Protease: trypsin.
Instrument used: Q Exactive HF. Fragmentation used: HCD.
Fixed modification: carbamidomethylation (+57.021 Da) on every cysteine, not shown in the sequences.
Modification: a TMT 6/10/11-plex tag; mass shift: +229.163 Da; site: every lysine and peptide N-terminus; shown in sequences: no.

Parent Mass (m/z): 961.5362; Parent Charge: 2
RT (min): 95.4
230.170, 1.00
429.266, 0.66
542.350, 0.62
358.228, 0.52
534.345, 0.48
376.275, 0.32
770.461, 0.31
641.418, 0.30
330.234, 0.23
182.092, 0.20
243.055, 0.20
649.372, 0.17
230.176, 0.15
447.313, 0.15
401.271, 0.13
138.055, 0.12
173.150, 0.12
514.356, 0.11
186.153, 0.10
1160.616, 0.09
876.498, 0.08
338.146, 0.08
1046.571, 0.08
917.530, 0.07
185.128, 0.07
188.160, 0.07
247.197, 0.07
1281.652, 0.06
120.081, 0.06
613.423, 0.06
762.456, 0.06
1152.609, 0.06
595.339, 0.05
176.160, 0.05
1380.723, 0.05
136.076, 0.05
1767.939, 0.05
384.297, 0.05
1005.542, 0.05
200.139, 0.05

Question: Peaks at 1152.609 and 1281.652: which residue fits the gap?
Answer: The observed gap, 129.043, agrees with the residue mass of glutamate (E), 129.043.

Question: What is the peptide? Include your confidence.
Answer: {"QALVEFENIDSAK": 0.99}

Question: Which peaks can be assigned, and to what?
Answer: {"imm(F)": 120.081, "int AL": 185.128, "whole tag": 230.170, "a1": 330.234, "b1": 358.228, "y1": 376.275, "a2": 401.271, "b2": 429.266, "y2": 447.313, "a3": 514.356, "y3": 534.345, "b3": 542.350, "a4": 613.423, "b4": 641.418, "y4": 649.372, "y5": 762.456, "b5": 770.461, "y6": 876.498, "b6": 917.530, "y7": 1005.542, "b7": 1046.571, "y8": 1152.609, "b8": 1160.616, "y9": 1281.652, "y10": 1380.723}

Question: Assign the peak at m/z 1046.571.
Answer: m/z 1046.571 is labelled b7, which refers to the first 7 residues (QALVEFE), charge 1+.

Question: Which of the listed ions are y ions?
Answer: y1, y2, y3, y4, y5, y6, y7, y8, y9 and y10.

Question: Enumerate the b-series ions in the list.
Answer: b1, b2, b3, b4, b5, b6, b7 and b8.

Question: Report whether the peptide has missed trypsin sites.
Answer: No missed sites.